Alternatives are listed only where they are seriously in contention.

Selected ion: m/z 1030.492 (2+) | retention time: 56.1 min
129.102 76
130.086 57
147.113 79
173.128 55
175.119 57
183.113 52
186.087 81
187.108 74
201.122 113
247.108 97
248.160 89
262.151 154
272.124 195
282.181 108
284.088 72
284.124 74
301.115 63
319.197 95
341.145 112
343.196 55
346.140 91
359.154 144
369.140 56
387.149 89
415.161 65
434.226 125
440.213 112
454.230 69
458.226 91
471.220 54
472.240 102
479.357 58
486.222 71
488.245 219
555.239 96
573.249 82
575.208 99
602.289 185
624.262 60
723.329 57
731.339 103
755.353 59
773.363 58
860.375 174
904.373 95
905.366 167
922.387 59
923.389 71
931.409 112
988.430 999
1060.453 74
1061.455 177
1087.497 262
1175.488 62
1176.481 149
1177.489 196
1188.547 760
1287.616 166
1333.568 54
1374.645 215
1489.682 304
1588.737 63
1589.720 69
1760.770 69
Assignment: ISVGDVDSVTVGAEENPESR
Posterior probability: 99%
Calculated monoisotopic mass: 2058.9706 Da | Intensity explained: 63% | Bonds covered: 16 of 19 | Species: Homo sapiens
Marked peaks:
m/z 175.12: y1+
m/z 262.15: y2+
m/z 488.25: y4+
m/z 602.29: y5+
m/z 731.34: y6+
m/z 860.38: y7+
m/z 931.41: y8+
m/z 988.43: y9+
m/z 1087.50: y10+
m/z 1188.55: y11+
m/z 1287.62: y12+
m/z 1374.65: y13+
m/z 1489.68: y14+
m/z 1588.74: y15+
m/z 1760.77: y17+
m/z 201.12: b2+
m/z 472.24: b5+
m/z 773.36: b8+
m/z 471.22: y4-NH3+
m/z 183.11: b2-H2O+
m/z 282.18: b3-H2O+
m/z 454.23: b5-H2O+
m/z 755.35: b8-H2O+
m/z 173.13: a2+
m/z 187.11: internal SV
m/z 272.12: internal VGD
m/z 341.15: internal ENP
m/z 359.15: internal SVGD
m/z 387.15: internal GDVD

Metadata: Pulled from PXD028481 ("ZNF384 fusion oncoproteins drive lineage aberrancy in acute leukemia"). Species: Homo sapiens. Recorded for this sample: extract: RIME chromatin immunoprecipitation. Proteins were cut into peptides with trypsin. Instrument: Q Exactive; fragmentation: HCD.